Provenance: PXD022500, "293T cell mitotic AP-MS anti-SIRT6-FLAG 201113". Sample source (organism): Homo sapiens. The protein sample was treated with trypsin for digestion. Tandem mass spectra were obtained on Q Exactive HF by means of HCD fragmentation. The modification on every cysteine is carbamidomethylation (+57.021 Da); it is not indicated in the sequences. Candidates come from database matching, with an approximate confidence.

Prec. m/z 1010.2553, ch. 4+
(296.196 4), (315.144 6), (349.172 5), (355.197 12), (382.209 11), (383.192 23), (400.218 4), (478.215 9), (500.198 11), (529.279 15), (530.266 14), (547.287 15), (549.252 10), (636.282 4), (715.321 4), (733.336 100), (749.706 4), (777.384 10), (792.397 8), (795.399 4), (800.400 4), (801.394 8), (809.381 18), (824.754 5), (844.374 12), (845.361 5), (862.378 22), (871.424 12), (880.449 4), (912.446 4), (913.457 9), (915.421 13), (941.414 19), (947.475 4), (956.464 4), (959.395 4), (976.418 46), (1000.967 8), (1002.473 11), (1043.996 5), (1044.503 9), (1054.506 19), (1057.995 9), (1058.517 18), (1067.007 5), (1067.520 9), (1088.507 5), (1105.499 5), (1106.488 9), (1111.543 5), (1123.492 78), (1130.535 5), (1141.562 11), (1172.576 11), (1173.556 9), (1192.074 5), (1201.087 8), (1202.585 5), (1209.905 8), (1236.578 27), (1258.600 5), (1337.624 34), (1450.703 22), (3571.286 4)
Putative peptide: QASLFPDEKEDNLLGTTCLIATAVITLFNEPSAEDSK
Confidence: 90%
Mods: only the fixed ones
Theoretical neutral mass: 4036.9827 Da
Precursor error: +2.3 ppm
Explained intensity: 63%
Backbone bonds with an ion: 14 of 36
From protein: Exosome complex component 10 (EXOSC10, Q01780)
Location: 634-670
Organism: Homo sapiens
Precursor neutral mass: 4036.992 Da
Assignments: 349.172: y3 | 382.209: b4-H2O | 383.192: b4-NH3 | 400.218: b4 | 478.215: y4 | 500.198: PSAED internal | 529.279: b5-H2O | 530.266: b5-NH3 | 547.287: b5 | 549.252: y5 | 636.282: y6 | 715.321: y7-H2O | 733.336: y7 | 844.374: y8-H2O | 845.361: y8-NH3 | 862.378: y8 | 871.424: b16-NH3++ | 959.395: y9-NH3 | 976.418: y9 | 1057.995: b19-H2O++ | 1067.007: b19++ | 1123.492: y10 | 1201.087: b22-NH3++ | 1236.578: y11 | 1337.624: y12 | 1450.703: y13